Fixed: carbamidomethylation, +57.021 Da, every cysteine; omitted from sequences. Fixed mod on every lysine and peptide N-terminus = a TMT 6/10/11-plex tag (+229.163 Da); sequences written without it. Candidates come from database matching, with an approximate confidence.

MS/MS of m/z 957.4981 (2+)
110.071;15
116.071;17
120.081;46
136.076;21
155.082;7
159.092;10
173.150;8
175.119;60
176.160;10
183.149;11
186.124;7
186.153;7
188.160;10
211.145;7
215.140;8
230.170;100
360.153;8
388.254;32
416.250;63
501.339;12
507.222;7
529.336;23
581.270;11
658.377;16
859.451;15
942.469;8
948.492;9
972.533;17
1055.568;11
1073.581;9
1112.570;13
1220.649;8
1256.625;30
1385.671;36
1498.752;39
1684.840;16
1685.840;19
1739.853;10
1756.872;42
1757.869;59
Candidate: WIEGSGLTFLGFSDR
Estimated probability: 99%
Close rivals: none
Elemental formula: C86[13C]4H133N20[15N]O25; Theoretical neutral mass: 1912.9886 Da; Precursor mass error: -3.6 ppm; Intensity explained: 68%
Interpreted peaks: 120.081 immonium F | 159.092 immonium W | 175.119 y1 | 215.140 internal-LT | 230.170 intact tag | 360.153 y3-NH3 | 388.254 a1 | 416.250 b1 | 501.339 a2 | 507.222 y4-NH3 | 529.336 b2 | 581.270 y5 | 658.377 b3 | 859.451 b6 | 942.469 y8 | 948.492 parent-H2O(2+) | 972.533 b7 | 1073.581 b8 | 1112.570 y10 | 1220.649 b9 | 1256.625 y12 | 1385.671 y13 | 1498.752 y14

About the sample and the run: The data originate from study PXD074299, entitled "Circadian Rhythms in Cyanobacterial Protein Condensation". This sample is of Synechococcus elongatus PCC 7942 = FACHB-805 origin. Proteins were proteolysed with trypsin. Acquired on Orbitrap Fusion Lumos with HCD.